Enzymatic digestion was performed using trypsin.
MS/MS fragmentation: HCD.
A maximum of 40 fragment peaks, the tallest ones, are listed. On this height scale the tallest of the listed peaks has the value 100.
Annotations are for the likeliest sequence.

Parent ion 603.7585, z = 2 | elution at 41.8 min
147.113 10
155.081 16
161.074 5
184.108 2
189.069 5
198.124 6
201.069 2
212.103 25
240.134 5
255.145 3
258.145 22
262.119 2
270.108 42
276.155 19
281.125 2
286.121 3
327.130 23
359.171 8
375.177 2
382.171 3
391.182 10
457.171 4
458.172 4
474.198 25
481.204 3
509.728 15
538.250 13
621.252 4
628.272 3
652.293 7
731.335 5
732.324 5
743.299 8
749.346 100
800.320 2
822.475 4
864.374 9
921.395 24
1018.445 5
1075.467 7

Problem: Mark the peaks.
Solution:
y1 147.113
internal GP 155.081
a2 161.074
internal PN-CO 184.108
b2 189.069
internal PN 212.103
y2-H2O 258.145
internal NF 262.119
internal PGD 270.108
y2 276.155
b3 286.121
internal DPN 327.130
internal PNF 359.171
y6++ 375.177
y3 391.182
b5 458.172
internal DPNF 474.198
internal PGDPN 481.204
y9++ 509.728
y4 538.250
internal PGDPNF 628.272
y5 652.293
y6-H2O 731.335
y6-NH3 732.324
y6 749.346
y7 864.374
y8 921.395
y9 1018.445
y10 1075.467

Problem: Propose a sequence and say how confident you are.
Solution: MGPGDPNFDEK
Posterior probability: 0.99

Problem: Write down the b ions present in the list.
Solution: b2, b3 and b5.

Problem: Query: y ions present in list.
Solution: y1, y2, y3, y4, y5, y6, y7, y8, y9 and y10.

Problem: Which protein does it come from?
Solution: Uterocalin (Q28388), residues 21 to 31; the same sequence is also encoded elsewhere (other genes: 3).